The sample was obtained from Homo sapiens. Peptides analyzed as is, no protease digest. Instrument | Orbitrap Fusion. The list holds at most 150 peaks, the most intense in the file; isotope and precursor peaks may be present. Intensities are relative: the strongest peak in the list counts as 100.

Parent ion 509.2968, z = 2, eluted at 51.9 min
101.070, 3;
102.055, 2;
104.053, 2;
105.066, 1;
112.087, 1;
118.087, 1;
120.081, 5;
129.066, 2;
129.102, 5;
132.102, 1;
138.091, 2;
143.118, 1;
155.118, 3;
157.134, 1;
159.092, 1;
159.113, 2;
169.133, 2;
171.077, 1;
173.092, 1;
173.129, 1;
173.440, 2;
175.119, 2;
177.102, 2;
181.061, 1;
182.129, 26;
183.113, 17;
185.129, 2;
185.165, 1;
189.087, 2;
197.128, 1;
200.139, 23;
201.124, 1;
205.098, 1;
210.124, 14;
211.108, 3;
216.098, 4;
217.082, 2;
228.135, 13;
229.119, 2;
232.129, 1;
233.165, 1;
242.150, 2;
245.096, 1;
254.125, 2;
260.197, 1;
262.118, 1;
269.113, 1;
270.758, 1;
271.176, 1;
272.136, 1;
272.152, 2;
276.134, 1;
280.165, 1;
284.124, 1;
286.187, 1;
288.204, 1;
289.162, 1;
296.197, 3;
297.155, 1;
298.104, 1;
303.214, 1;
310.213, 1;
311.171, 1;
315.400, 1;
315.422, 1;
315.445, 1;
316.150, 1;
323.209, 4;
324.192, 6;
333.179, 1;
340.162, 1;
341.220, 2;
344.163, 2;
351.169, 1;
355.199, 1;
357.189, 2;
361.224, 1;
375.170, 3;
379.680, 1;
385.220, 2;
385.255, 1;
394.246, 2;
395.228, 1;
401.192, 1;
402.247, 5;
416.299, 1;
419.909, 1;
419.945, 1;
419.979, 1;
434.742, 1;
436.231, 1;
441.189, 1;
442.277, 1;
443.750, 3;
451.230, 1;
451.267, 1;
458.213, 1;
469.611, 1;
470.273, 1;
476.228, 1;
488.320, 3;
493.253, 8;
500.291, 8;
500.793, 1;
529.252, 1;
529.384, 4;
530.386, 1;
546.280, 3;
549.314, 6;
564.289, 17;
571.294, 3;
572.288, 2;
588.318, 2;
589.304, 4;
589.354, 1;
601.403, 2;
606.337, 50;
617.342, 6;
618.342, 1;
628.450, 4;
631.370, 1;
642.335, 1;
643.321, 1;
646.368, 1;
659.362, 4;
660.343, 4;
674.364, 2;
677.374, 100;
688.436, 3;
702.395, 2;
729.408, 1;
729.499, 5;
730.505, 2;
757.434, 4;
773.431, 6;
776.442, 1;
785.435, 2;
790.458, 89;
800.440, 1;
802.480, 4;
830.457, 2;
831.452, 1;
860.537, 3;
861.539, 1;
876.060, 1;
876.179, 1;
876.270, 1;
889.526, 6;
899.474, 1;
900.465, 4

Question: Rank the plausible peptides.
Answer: QVIAGFNRL (99%)

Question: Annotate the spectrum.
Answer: y6 (677.374), y7 (790.458), y5 (606.337), a2 (200.139), b2-18 (210.124), b2 (228.135), precursor-18^2 (500.291), y4 (549.314), y8 (889.526), b3-17 (324.192), y7-17 (773.431), imm(F) (120.081), y3 (402.247), y5-17 (589.304), b3-18 (323.209), y6-17 (660.343), b2-17 (211.108), b8^2 (443.750), a1 (101.070), y3-17 (385.220), internal-GF-28 (177.102), b4-18 (394.246), b3 (341.220), internal-AG (129.066), internal-IAG (242.150), internal-IA (185.129), internal-IA-28 (157.134), y2-17 (271.176), y2 (288.204), y1 (132.102), b4-17 (395.228), internal-GF (205.098), internal-FN (262.118), precursor-18^2 isotope (500.793), internal-AGF (276.134), b5-18 (451.267), imm(R-17) (112.087), b8-18^2 (434.742)
Likely interfering peptide: SENSISRLL (2+, m/z 509.78): b2 (217.082), y4 (488.320), y5 (601.403), y6 (688.436), y7 (802.480)